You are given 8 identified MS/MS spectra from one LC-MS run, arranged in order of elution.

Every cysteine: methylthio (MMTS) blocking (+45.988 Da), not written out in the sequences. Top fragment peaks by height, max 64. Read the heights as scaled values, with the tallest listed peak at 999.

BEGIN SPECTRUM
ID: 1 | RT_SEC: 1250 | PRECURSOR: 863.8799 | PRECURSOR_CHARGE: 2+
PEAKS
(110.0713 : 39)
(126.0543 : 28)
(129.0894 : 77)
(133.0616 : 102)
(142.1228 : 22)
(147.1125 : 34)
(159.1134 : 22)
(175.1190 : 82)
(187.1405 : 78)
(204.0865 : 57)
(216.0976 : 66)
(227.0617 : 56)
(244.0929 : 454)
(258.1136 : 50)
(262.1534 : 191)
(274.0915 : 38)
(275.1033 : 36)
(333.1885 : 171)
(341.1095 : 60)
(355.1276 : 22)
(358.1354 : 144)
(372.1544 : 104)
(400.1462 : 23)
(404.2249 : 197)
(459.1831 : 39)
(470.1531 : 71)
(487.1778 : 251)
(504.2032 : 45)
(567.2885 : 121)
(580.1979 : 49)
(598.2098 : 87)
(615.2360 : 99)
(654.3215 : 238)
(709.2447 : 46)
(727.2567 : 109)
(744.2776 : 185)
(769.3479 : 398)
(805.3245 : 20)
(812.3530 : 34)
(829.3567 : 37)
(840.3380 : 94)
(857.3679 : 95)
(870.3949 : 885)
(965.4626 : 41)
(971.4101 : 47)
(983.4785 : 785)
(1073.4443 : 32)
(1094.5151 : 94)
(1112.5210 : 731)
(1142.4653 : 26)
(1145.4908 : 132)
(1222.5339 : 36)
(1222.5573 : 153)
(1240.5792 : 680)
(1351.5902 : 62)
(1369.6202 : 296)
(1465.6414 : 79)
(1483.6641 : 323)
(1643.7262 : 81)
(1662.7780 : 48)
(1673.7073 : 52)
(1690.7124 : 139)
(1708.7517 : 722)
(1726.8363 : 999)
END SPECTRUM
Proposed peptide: DQNEQELTDSYAASR
Confidence: firm
Chemical formula: C69H107N21O31; Error: +0.6 ppm; Explained intensity: 66%; Neutral mass: 1725.745 Da
Annotation: y1 at 175.1190; y2 at 262.1534; y3 at 333.1885; y4 at 404.2249; y5 at 567.2885; y6 at 654.3215; y7 at 769.3479; y8 at 870.3949; y9 at 983.4785; y10 at 1112.5210; y11 at 1240.5792; y12 at 1369.6202; y13 at 1483.6641; b2 at 244.0929; b3 at 358.1354; b4 at 487.1778; b5 at 615.2360; b6 at 744.2776; b7 at 857.3679; b9 at 1073.4443; y9-H2O at 965.4626; y10-H2O at 1094.5151; b3-NH3 at 341.1095; b4-NH3 at 470.1531; b5-NH3 at 598.2098; b6-NH3 at 727.2567; b7-NH3 at 840.3380; b10-H2O at 1142.4653; a2 at 216.0976; a4 at 459.1831

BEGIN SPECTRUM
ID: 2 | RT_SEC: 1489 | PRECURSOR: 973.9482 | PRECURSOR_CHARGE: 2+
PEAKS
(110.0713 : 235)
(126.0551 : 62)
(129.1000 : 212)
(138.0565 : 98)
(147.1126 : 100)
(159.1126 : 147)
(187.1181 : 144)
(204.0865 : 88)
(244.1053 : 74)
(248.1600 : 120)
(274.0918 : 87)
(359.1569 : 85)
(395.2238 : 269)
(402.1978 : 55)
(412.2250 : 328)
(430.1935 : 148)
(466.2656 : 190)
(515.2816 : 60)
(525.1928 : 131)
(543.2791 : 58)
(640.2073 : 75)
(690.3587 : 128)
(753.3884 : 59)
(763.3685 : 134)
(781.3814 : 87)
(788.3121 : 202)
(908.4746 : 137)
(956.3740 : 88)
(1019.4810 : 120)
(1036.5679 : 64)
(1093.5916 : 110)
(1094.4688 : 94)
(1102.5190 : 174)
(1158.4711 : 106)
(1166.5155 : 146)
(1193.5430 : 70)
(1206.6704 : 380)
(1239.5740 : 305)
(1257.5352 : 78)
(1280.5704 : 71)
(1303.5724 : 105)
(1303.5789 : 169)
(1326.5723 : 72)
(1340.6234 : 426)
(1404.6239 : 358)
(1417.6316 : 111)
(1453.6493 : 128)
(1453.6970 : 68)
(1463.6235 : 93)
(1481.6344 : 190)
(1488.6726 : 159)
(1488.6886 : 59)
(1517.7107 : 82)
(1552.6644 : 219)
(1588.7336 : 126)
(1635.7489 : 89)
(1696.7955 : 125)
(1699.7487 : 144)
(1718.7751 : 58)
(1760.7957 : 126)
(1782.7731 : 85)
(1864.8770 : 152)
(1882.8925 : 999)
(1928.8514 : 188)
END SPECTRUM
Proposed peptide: SVGDAIAHM[Oxidation]DDVSHTFTK
Confidence: good
Chemical formula: C82H127N23O30S; Error: -1.1 ppm; Explained intensity: 33%; From protein: Hemoglobin subunit beta-2-like (hbb2, A0AAD8D5H4); Neutral mass: 1945.882 Da
Annotation: y1 at 147.1126; y2 at 248.1600; y3 at 395.2238; y12 at 1404.6239; y13 at 1517.7107; y14 at 1588.7336; y16 at 1760.7957; b4 at 359.1569; b5 at 430.1935; b6 at 543.2791; b15 at 1552.6644; b16 at 1699.7487; y12-CH4SO at 1340.6234; y16-CH4SO at 1696.7955; b15-CH4SO at 1488.6726; b16-CH4SO at 1635.7489; b17-H2O at 1782.7731; a2 at 159.1126; a5 at 402.1978; a6 at 515.2816; imm. H at 110.0713

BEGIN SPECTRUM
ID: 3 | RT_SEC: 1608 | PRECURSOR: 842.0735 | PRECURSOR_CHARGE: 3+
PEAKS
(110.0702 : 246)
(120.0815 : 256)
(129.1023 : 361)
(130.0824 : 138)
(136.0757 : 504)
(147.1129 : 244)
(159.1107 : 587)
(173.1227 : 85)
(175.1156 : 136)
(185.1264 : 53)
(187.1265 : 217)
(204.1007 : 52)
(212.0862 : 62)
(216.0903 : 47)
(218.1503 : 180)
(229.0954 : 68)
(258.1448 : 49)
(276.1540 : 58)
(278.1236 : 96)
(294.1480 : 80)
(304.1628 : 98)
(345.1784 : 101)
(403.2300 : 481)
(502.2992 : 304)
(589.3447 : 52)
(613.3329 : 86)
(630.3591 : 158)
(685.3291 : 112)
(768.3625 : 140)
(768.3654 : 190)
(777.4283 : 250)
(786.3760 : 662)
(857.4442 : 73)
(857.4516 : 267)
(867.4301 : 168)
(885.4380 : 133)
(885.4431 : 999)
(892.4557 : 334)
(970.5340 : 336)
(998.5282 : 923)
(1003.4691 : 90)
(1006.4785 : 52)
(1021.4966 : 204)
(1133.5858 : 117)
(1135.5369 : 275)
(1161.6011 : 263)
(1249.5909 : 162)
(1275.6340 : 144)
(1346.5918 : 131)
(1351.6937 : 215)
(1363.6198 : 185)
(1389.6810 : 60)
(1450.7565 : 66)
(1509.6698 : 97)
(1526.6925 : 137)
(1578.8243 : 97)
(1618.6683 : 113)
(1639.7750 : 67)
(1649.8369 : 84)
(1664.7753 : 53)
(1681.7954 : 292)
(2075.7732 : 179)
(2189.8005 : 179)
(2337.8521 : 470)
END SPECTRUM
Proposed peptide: TSRPENTVIYNNNEDFQVGQAK
Confidence: firm
Chemical formula: C107H166N32O39; Error: -0.1 ppm; Explained intensity: 65%; Neutral mass: 2523.199 Da
Annotation: y1 at 147.1129; y2 at 218.1503; y4 at 403.2300; y5 at 502.2992; y6 at 630.3591; y7 at 777.4283; y8 at 892.4557; y9 at 1021.4966; y10 at 1135.5369; y11 at 1249.5909; y12 at 1363.6198; y13 at 1526.6925; y14 at 1639.7750; b6 at 685.3291; b7 at 786.3760; b8 at 885.4431; b9 at 998.5282; b10 at 1161.6011; b11 at 1275.6340; b12 at 1389.6810; y1-H2O at 129.1023; y6-NH3 at 613.3329; y12-NH3 at 1346.5918; y13-NH3 at 1509.6698; b7-H2O at 768.3625; b8-H2O at 867.4301; a8 at 857.4516; a9 at 970.5340; int(NN) at 229.0954; imm. F at 120.0815; imm. Y at 136.0757

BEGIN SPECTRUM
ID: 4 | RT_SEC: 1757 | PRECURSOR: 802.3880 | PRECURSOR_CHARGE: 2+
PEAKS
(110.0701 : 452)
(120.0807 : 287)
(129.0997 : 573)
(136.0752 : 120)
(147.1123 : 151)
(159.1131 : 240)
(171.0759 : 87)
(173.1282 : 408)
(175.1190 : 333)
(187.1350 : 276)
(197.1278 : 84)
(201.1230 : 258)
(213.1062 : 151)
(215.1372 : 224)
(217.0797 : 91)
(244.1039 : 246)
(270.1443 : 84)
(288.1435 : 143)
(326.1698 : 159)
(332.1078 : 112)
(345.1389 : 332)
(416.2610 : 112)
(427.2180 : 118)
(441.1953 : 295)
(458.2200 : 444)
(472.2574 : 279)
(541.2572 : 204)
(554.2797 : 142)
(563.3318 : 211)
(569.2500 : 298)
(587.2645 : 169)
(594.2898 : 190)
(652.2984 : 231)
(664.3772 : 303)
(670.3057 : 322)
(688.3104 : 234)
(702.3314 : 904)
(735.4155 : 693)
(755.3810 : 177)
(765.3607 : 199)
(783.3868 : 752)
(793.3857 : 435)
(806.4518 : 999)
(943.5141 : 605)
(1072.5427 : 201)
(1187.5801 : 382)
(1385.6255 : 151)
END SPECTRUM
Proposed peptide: SLSEDEHAATFLQR
Confidence: firm
Chemical formula: C68H106N20O25; Error: -1.5 ppm; Explained intensity: 52%; Neutral mass: 1602.761 Da
Annotation: y1 at 175.1190; y3 at 416.2610; y4 at 563.3318; y5 at 664.3772; y6 at 735.4155; y7 at 806.4518; y8 at 943.5141; y8^2+ at 472.2574; y10 at 1187.5801; y10^2+ at 594.2898; y12^2+ at 702.3314; b2 at 201.1230; b3-H2O at 270.1443; a2 at 173.1282; precursor-H2O^2+ at 793.3857; int(SE) at 217.0797; int(SED) at 332.1078; imm. H at 110.0701; imm. F at 120.0807

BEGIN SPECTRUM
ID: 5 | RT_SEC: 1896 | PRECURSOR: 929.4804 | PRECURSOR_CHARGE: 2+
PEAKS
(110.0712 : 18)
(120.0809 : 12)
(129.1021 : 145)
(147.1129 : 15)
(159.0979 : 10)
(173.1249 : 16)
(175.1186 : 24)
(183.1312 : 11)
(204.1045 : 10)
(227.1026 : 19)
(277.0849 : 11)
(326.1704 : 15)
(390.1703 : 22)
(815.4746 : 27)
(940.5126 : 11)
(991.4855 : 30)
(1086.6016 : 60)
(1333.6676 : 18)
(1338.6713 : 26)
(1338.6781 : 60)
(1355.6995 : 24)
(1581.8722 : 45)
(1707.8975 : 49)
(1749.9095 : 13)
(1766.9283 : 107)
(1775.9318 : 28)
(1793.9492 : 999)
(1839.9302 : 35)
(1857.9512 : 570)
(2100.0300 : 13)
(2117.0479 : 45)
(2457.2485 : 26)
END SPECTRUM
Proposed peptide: M[Oxidation]ELLPGDRDNLAIQTR
Confidence: good
Chemical formula: C77H132N24O27S; Error: +2.6 ppm; Explained intensity: 34%; Neutral mass: 1856.946 Da
Annotation: y1 at 175.1186; y7 at 815.4746; y9 at 1086.6016; y12 at 1355.6995; y14 at 1581.8722; b2 at 277.0849; b3 at 390.1703; y12-NH3 at 1338.6781; b3-CH4SO at 326.1704; precursor at 1857.9512

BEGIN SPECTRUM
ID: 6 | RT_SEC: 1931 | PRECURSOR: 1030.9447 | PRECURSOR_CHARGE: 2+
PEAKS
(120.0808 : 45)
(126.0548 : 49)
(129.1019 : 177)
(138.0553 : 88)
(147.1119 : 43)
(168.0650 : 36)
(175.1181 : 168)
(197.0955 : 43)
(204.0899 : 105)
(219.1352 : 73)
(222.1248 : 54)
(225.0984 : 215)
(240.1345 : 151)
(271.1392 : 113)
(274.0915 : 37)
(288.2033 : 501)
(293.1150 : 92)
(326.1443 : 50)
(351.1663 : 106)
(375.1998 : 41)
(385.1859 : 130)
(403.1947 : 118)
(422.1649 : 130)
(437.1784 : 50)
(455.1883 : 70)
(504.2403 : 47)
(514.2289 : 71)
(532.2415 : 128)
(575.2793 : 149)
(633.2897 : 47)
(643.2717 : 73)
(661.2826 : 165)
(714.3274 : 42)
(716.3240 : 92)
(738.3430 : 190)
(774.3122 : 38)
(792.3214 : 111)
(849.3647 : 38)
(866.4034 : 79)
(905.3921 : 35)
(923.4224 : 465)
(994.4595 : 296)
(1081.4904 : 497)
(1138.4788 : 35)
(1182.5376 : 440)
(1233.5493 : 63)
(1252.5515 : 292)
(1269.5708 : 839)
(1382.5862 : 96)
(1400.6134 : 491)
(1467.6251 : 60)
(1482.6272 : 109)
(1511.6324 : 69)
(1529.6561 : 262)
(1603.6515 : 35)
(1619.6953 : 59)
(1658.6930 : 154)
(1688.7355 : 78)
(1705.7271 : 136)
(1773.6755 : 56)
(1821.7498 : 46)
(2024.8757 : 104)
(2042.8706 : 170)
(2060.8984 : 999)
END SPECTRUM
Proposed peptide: [Gln->pyro-Glu]-QKYEEMSTSAGQYGDDLR
Confidence: firm
Chemical formula: C86H129N23O34S; Error: -2.2 ppm; Explained intensity: 72%; Neutral mass: 2059.875 Da
Annotation: y1 at 175.1181; y2 at 288.2033; y5 at 575.2793; y6 at 738.3430; y7 at 866.4034; y8 at 923.4224; y9 at 994.4595; y10 at 1081.4904; y11 at 1182.5376; y12 at 1269.5708; y13 at 1400.6134; y14 at 1529.6561; y16 at 1821.7498; b2 at 240.1345; b3 at 403.1947; b4 at 532.2415; b5 at 661.2826; b6 at 792.3214; b10 at 1138.4788; y12-NH3 at 1252.5515; y14-H2O at 1511.6324; b2-H2O at 222.1248; b3-H2O at 385.1859; b4-H2O at 514.2289; b5-H2O at 643.2717; b6-H2O at 774.3122; a3 at 375.1998; a5 at 633.2897; precursor at 2060.8984; int(YE) at 293.1150

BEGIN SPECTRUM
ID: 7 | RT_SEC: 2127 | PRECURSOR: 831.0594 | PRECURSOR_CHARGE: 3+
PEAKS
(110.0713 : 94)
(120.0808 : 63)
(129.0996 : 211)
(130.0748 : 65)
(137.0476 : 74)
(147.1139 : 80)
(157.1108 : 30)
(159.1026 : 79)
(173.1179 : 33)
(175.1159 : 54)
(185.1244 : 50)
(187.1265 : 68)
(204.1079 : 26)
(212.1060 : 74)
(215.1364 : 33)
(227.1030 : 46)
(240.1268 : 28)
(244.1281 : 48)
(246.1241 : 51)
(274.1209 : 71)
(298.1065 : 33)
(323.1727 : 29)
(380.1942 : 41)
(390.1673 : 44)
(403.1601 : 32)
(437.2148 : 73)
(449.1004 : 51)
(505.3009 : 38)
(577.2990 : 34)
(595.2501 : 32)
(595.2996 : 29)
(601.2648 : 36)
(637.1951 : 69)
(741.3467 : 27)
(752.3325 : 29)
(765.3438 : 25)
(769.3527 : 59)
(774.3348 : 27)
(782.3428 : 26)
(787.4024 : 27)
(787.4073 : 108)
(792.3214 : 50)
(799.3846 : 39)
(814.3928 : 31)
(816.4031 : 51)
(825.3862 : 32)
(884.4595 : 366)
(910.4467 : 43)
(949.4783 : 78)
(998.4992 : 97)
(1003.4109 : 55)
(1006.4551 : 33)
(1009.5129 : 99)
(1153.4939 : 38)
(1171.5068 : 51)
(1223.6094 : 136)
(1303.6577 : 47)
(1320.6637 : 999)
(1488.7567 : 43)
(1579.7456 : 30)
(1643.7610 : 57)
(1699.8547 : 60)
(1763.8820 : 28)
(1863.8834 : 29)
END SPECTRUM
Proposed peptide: SWEPEYPNPAPPQNPPSGVSQGR
Confidence: good
Chemical formula: C110H159N31O36; Error: -0.0 ppm; Explained intensity: 56%; From protein: Acrosin-binding protein (EOD39_9631, A0A662YW49); Neutral mass: 2490.156 Da
Annotation: y1 at 175.1159; y8 at 787.4073; y9 at 884.4595; y10 at 998.4992; y12 at 1223.6094; y13 at 1320.6637; y15 at 1488.7567; y17 at 1699.8547; b2 at 274.1209; b3 at 403.1601; b6 at 792.3214; b8 at 1003.4109; b10 at 1171.5068; y13-NH3 at 1303.6577; b10-H2O at 1153.4939; a2 at 246.1241; precursor-NH3^3+ at 825.3862; int(EP) at 227.1030; int(SGV) at 244.1281; int(PPQ) at 323.1727; int(PNPA) at 380.1942; int(PEY) at 390.1673; int(PPQN) at 437.2148; int(PEYPN) at 601.2648

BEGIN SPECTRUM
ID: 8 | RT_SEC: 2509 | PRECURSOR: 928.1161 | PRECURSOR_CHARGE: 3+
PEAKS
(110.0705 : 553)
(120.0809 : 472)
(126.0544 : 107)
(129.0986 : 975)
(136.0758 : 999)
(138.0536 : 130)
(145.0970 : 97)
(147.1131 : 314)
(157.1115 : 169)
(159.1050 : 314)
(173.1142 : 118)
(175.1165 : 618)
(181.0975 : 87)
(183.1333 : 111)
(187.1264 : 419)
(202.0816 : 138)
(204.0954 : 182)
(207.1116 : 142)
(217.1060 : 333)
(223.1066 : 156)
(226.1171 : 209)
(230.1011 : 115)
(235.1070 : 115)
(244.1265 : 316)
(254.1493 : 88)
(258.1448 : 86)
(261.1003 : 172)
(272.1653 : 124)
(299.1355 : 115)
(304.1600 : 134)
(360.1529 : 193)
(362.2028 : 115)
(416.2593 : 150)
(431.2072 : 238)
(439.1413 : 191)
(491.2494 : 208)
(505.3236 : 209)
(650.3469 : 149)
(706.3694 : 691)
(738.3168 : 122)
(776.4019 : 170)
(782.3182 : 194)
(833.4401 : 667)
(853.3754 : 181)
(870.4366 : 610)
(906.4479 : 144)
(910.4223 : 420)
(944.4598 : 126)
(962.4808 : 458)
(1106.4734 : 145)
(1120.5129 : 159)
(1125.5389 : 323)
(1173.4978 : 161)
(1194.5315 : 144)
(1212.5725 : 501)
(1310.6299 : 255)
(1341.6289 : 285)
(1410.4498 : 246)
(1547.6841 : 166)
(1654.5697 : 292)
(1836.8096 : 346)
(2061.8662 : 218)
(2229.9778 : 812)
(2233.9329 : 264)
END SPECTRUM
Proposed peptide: IKDVNDNAPTLEMESYEGSVVENTK
Confidence: good
Chemical formula: C117H188N30O46S; Error: +9.0 ppm; Explained intensity: 27%; Neutral mass: 2781.326 Da
Annotation: y1 at 147.1131; y3 at 362.2028; y4 at 491.2494; y7 at 776.4019; y8 at 833.4401; y9 at 962.4808; y10 at 1125.5389; y11 at 1212.5725; y12 at 1341.6289; b8 at 870.4366; y9-H2O at 944.4598; imm. Y at 136.0758

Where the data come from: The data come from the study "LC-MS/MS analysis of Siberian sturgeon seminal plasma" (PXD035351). The sample derives from Acipenser baerii. Sample details: material: seminal plasma; treatment: LH-RH injection. The proteins were cleaved with trypsin. Measured on Orbitrap Exploris 480.